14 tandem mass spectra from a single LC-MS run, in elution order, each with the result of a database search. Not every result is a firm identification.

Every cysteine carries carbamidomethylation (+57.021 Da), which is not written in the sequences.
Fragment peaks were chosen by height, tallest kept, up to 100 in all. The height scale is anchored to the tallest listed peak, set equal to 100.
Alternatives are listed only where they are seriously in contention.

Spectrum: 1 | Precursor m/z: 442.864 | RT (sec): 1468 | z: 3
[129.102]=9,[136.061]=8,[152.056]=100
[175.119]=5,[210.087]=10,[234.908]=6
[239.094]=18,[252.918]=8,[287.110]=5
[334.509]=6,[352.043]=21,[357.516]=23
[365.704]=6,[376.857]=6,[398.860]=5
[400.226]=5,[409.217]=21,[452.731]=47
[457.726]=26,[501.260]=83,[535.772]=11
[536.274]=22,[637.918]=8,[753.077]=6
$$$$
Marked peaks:
175.119  y(1) +R
400.226  y(3) +PQ
365.704  y(6)++ +SSR
409.217  y(7)++ +S
452.731  y(8)++ +S
501.260  y(9)++ +P
334.509  y(9)+++
535.772  y(10)-H3PO4++
Matches: {"GTS[Phospho]PSSSSRPQR": "95%"}
Protein's organism: Homo sapiens; Measured neutral mass: 1325.570 Da

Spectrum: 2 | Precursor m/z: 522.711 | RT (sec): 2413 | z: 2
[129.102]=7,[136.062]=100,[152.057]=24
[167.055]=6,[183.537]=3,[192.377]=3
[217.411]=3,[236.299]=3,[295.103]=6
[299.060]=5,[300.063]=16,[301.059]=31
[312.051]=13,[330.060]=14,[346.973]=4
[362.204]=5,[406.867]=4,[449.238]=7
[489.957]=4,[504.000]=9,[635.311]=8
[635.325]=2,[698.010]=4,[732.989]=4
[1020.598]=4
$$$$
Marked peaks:
362.204  y(3) +SQK
449.238  y(4) +S
635.311  y(5) +W
129.102  y(1)-H2O
Matches: {"S[Phospho]QNWSSQK": "90%"}
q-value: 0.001; Protein's organism: Homo sapiens; Measured neutral mass: 1043.407 Da

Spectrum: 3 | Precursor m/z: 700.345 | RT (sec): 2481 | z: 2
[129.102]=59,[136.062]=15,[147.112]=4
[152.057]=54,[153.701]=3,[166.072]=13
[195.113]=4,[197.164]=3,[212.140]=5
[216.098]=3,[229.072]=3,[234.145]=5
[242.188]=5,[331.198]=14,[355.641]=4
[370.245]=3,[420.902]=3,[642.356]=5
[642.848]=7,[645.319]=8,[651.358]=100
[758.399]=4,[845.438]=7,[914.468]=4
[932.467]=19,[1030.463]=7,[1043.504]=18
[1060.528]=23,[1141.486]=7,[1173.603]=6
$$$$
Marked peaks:
147.112  y(1) +K
234.145  y(2) +S
331.198  y(3) +P
1030.463  y(10)
242.188  b(2) +KI
370.245  b(3) +Q
129.102  y(1)-H2O
645.319  y(7)-H3PO4
758.399  y(8)-H3PO4
845.438  y(9)-H3PO4
932.467  y(10)-H3PO4
1060.528  y(11)-H3PO4
1141.486  y(11)-NH3
1173.603  y(12)-H3PO4
651.358  precursor-H3PO4++
216.098  int(QS)
Matches: {"KIQSSLSSAS[Phospho]PSK": "55%", "KIQSSLSS[Phospho]ASPSK": "20%", "KIQSSLS[Phospho]SASPSK": "20%"}
Same sequence; the site is what is uncertain.
Protein's organism: Homo sapiens; Measured neutral mass: 1398.675 Da

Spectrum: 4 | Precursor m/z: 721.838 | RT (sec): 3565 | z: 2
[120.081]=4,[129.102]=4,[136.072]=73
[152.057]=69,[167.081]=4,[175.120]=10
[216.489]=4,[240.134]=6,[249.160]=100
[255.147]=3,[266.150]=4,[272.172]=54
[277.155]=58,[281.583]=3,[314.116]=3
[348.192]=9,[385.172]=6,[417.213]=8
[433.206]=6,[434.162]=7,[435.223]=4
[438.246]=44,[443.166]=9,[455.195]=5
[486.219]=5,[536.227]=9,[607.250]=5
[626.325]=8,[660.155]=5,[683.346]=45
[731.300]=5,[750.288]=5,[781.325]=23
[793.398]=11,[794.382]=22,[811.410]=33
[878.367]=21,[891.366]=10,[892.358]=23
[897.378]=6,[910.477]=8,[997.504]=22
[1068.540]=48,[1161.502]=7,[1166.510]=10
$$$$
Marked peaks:
175.120  y(1) +R
272.172  y(2) +P
536.227  y(4) +PS[Phospho]
781.325  y(7) +GST
455.195  y(8)++ +Q
277.155  b(2) +YI
348.192  b(3) +A
435.223  b(4) +S
255.147  y(2)-NH3
438.246  y(4)-H3PO4
626.325  y(6)-H3PO4
683.346  y(7)-H3PO4
811.410  y(8)-H3PO4
891.366  y(8)-H2O
892.358  y(8)-NH3
910.477  y(9)-H3PO4
997.504  y(10)-H3PO4
1068.540  y(11)-H3PO4
417.213  b(4)-H2O
249.160  a(2)
Matches: {"YIASVQGSTPS[Phospho]PR": "99%"}
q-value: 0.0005; Protein's organism: Homo sapiens; Measured neutral mass: 1441.661 Da

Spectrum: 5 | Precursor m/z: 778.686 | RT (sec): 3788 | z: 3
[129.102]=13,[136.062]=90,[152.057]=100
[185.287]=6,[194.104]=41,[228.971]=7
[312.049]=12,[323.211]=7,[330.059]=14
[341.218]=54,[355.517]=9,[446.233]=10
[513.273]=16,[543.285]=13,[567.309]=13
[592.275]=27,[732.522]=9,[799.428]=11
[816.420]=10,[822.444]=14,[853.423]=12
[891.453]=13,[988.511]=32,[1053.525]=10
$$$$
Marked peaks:
341.218  y(3) +PPK
567.309  y(5) +PE
822.444  y(8) +PSA
592.275  y(11)++ +PPS[Phospho]
816.420  b(8)
129.102  y(1)-H2O
891.453  y(9)-H3PO4
446.233  y(9)-H3PO4++
988.511  y(10)-H3PO4
543.285  y(11)-H3PO4++
1053.525  b(11)-H3PO4
Matches: {"YSKPTAPAPS[Phospho]APPS[Phospho]PSAPEPPK": "75%", "YSKPT[Phospho]APAPSAPPS[Phospho]PSAPEPPK": "5%"}
Same sequence; the site is what is uncertain.
Measured neutral mass: 2333.036 Da

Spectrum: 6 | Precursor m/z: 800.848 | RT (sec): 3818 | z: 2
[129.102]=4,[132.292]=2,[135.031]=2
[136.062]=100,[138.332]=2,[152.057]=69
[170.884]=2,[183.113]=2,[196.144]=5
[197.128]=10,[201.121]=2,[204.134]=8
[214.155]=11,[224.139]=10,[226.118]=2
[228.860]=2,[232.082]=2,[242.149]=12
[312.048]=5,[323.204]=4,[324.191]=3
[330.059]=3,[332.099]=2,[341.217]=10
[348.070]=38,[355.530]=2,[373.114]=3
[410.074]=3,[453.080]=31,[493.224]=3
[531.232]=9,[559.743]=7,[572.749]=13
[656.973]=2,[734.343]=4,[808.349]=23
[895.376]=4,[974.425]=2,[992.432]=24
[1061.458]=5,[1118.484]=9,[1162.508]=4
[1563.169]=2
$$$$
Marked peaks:
204.134  y(2) +GK
493.224  y(5) +SSD
808.349  y(8) +PMS
895.376  y(9) +S
992.432  y(10) +P
242.149  b(2) +QL
341.217  b(3) +V
129.102  y(1)-H2O
974.425  y(10)-H2O
1061.458  y(11)-H3PO4
531.232  y(11)-H3PO4++
1162.508  y(12)-H3PO4
224.139  b(2)-H2O
323.204  b(3)-H2O
324.191  b(3)-NH3
214.155  a(2)
Matches: {"QLVTS[Phospho]PSPMSSSDGK": "98%"}
Protein's organism: Homo sapiens; Measured neutral mass: 1599.681 Da

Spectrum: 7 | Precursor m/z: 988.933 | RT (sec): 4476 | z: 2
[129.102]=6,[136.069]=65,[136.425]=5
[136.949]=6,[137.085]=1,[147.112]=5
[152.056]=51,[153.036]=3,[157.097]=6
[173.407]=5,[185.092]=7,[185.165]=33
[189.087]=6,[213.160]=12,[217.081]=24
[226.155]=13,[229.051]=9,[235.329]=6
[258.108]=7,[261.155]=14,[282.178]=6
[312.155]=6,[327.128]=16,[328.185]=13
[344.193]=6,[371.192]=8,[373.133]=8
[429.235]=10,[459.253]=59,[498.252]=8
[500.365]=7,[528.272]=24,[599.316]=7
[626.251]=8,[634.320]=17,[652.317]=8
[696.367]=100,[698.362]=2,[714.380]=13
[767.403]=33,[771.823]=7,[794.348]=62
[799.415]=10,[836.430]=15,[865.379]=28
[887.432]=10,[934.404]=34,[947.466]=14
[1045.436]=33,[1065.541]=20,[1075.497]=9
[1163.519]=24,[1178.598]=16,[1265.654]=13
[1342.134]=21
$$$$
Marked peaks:
147.112  y(1) +K
261.155  y(2) +N
459.253  y(4) +PT
626.251  y(5) +S[Phospho]
794.348  y(7) +PA
865.379  y(8) +A
213.160  b(2) +VL
328.185  b(3) +D
429.235  b(4) +T
129.102  y(1)-H2O
344.193  y(3)-H2O
528.272  y(5)-H3PO4
599.316  y(6)-H3PO4
696.367  y(7)-H3PO4
767.403  y(8)-H3PO4
934.404  y(9)-H3PO4
1163.519  y(11)-H3PO4
498.252  b(5)-H2O
698.362  b(7)-H2O
799.415  b(8)-H2O
185.165  a(2)
189.087  int(TS)
217.081  int(DT)
Matches: {"VLDTSSLTQS[Phospho]APAS[Phospho]PTNK": "50%", "VLDTSSLT[Phospho]QSAPAS[Phospho]PTNK": "40%"}
Same sequence; the site is what is uncertain.
Protein's organism: Homo sapiens; Measured neutral mass: 1975.851 Da

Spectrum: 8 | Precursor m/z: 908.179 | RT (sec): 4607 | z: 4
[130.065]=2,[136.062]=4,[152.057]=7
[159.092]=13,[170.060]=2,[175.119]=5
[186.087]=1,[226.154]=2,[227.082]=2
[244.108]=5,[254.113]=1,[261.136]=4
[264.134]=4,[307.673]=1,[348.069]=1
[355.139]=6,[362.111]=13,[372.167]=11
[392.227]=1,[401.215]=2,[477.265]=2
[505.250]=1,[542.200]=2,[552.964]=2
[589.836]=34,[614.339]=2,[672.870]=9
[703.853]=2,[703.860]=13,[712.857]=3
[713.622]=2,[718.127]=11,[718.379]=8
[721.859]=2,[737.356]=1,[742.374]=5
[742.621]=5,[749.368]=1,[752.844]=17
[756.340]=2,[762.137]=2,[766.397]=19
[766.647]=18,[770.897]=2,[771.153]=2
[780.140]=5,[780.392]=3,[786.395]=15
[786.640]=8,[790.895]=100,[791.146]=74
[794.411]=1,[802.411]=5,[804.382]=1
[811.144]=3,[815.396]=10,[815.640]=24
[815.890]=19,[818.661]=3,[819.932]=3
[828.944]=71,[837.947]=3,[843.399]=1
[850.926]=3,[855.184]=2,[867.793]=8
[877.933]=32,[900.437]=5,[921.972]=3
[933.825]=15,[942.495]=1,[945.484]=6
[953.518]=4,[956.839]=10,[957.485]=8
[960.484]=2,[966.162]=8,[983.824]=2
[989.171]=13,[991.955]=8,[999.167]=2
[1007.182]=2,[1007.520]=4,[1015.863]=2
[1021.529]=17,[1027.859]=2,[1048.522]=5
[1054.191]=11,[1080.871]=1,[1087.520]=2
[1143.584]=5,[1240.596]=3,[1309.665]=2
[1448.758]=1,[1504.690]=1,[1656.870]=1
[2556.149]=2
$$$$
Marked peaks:
175.119  y(1) +R
401.215  y(3) +PE
614.339  y(5) +GR
307.673  y(5)++
953.518  y(8) +PLE
477.265  y(8)++
589.836  y(10)++ +PK
721.859  y(12)++ +PS[Phospho]
877.933  y(15)++ +PNT
815.396  y(29)++++
244.108  b(2) +WG
372.167  b(3) +Q
672.870  y(12)-H3PO4++
712.857  y(12)-H2O++
1656.870  y(15)-H3PO4
828.944  y(15)-H3PO4++
921.972  y(17)-H3PO4++
355.139  b(3)-NH3
362.111  int(PPS[Phospho])
159.092  immonium W
815.640  y(29)++++ isotope
815.890  y(29)++++ 2nd isotope
Matches: {"WGQPPS[Phospho]PTPVPRPPDADPNTPS[Phospho]PKPLEGRPER": "60%", "WGQPPSPT[Phospho]PVPRPPDADPNTPS[Phospho]PKPLEGRPER": "30%"}
Same sequence; the site is what is uncertain.
Protein's organism: Homo sapiens; Measured neutral mass: 3628.687 Da

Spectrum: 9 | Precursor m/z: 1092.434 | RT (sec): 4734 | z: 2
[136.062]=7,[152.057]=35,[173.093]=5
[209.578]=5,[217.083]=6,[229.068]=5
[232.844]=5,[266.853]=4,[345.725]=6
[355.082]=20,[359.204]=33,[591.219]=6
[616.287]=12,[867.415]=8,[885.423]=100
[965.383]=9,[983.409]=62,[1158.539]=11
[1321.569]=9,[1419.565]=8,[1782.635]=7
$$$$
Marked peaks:
359.204  y(3) +PSR
983.409  y(9)
1419.565  y(12) +YCI
173.093  b(2) +TA
591.219  b(6)
616.287  y(6)-H3PO4
885.423  y(9)-H3PO4
965.383  y(9)-H2O
1158.539  y(11)-H3PO4
217.083  int(DT)
Matches: {"TASDTDSSYCIPTAGMS[Phospho]PSR": "90%"}
Protein's organism: Homo sapiens; Measured neutral mass: 2182.853 Da

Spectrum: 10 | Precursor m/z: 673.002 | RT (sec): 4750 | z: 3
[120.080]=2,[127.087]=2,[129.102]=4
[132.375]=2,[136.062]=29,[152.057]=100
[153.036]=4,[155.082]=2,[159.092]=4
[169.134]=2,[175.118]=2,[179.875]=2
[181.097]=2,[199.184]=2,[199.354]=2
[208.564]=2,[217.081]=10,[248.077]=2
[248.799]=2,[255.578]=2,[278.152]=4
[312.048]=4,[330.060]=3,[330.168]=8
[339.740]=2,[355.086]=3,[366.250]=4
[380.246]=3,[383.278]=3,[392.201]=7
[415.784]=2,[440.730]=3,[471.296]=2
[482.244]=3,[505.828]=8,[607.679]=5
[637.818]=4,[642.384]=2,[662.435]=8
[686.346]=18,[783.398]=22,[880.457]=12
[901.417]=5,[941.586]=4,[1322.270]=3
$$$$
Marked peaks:
686.346  y(7)
783.398  y(8) +P
392.201  y(8)++
880.457  y(9) +P
440.730  y(9)++
383.278  b(3) +LLR
129.102  y(1)-H2O
482.244  y(10)-H3PO4++
366.250  b(3)-NH3
662.435  b(6)-H3PO4
380.246  b(7)-H3PO4++
199.184  a(2)
Matches: {"LLRPLS[Phospho]PVT[Phospho]PPPPNSGSK": "90%"}
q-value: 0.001; Protein's organism: Homo sapiens; Measured neutral mass: 2015.984 Da

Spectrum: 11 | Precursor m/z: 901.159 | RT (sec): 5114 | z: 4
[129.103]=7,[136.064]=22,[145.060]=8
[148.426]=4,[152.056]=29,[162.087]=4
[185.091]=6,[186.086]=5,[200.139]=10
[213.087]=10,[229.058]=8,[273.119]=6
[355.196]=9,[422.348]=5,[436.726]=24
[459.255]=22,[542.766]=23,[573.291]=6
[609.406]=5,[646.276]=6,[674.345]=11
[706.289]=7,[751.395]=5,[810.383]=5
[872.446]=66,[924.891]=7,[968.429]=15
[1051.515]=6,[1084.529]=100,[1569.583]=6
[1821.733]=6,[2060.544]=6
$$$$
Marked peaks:
459.255  y(5)
674.345  y(7) +TN
872.446  y(9) +PT
436.726  y(9)++
1084.529  y(11) +PD
542.766  y(11)++
129.103  y(1)-H2O
968.429  b(18)-H3PO4++
145.060  int(SG)
185.091  int(PS)
186.086  int(GQ)
213.087  int(PD)
273.119  int(SGQ)
Matches: {"YTLENKEEGS[Phospho]LSDTEADAVSGQLPDPTTNPSAGK": "15%", "YTLENKEEGSLS[Phospho]DTEADAVSGQLPDPTTNPSAGK": "15%", "YT[Phospho]LENKEEGSLSDTEADAVSGQLPDPTTNPSAGK": "15%", "YTLENKEEGSLSDT[Phospho]EADAVSGQLPDPTTNPSAGK": "10%"}
Same sequence; the site is what is uncertain.
Measured neutral mass: 3600.607 Da

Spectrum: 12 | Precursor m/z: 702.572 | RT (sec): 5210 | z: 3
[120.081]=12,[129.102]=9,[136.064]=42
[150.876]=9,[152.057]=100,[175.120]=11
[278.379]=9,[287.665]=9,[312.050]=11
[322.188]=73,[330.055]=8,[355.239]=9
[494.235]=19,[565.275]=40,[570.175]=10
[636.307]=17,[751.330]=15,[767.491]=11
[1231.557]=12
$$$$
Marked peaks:
175.120  y(1) +R
322.188  y(2) +F
494.235  y(4) +GD
565.275  y(5) +A
636.307  y(6) +A
751.330  y(7) +D
120.081  immonium F
Matches: {"VDS[Phospho]EGDFS[Phospho]ENDDAAGDFR": "90%"}
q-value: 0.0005; Protein's organism: Homo sapiens; Measured neutral mass: 2104.694 Da

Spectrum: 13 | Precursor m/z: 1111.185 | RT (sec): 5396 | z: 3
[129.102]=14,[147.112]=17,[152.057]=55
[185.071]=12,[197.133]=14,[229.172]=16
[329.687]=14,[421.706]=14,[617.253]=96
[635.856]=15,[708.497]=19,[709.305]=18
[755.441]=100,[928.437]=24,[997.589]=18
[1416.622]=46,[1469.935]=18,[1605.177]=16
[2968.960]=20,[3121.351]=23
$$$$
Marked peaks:
147.112  y(1) +K
755.441  y(7)
997.589  y(9) +NK
635.856  y(12)++ +SSV
617.253  b(5)
928.437  b(8) +PTL
1416.622  b(12)
129.102  y(1)-H2O
Matches: {"SREEDPTLTEEEIS[Phospho]AMYSSVNKPGQLVNK": "50%", "SREEDPTLTEEEISAMYS[Phospho]SVNKPGQLVNK": "15%", "SREEDPTLTEEEISAMY[Phospho]SSVNKPGQLVNK": "10%", "SREEDPTLTEEEISAMYSS[Phospho]VNKPGQLVNK": "10%"}
Same sequence; the site is what is uncertain.
Protein's organism: Homo sapiens; Measured neutral mass: 3330.533 Da

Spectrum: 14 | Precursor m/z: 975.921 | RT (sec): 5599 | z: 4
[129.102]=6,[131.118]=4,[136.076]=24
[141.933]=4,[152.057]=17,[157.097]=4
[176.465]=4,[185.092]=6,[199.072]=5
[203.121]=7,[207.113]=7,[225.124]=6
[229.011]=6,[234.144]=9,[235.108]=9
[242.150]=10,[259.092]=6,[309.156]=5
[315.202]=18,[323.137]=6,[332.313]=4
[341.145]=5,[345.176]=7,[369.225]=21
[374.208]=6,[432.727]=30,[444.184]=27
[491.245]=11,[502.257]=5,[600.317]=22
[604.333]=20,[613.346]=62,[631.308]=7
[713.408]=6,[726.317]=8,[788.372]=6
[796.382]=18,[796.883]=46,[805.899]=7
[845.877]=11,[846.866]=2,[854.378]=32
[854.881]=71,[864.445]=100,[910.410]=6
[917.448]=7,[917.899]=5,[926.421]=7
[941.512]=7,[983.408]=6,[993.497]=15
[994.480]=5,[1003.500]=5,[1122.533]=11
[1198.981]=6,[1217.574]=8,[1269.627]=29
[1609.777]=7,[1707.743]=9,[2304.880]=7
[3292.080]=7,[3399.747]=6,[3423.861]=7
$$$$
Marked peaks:
234.144  y(2) +SK
491.245  y(4) +QE
604.333  y(5) +L
864.445  y(7) +PY
432.727  y(7)++
993.497  y(8) +E
1122.533  y(9) +E
235.108  b(2) +YA
129.102  y(1)-H2O
345.176  y(3)-H2O
726.317  y(12)-H3PO4++
207.113  a(2)
374.208  int(PYL)
631.308  int(PYLQE)
136.076  immonium Y
Matches: {"YAQGFLPEKLPQQDHTTT[Phospho]TDS[Phospho]EMEEPYLQESK": "15%", "YAQGFLPEKLPQQDHTT[Phospho]TTDS[Phospho]EMEEPYLQESK": "15%", "YAQGFLPEKLPQQDHT[Phospho]TTTDS[Phospho]EMEEPYLQESK": "15%", "YAQGFLPEKLPQQDHTTTT[Phospho]DS[Phospho]EMEEPYLQESK": "15%"}
Same sequence; the site is what is uncertain.
Measured neutral mass: 3899.655 Da

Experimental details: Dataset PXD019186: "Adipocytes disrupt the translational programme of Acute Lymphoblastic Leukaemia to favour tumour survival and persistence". The biological source of the sample is Homo sapiens. Sample details: strain: Nalm-6; material: leukaemia cells isolated from co-culture; health: acute lymphoblastic leukaemia; medium: RPMI 1640 with 10% FBS; extract: phosphopeptides (TiO2 enrichment). The protease used was trypsin. The peptides were measured on Q Exactive.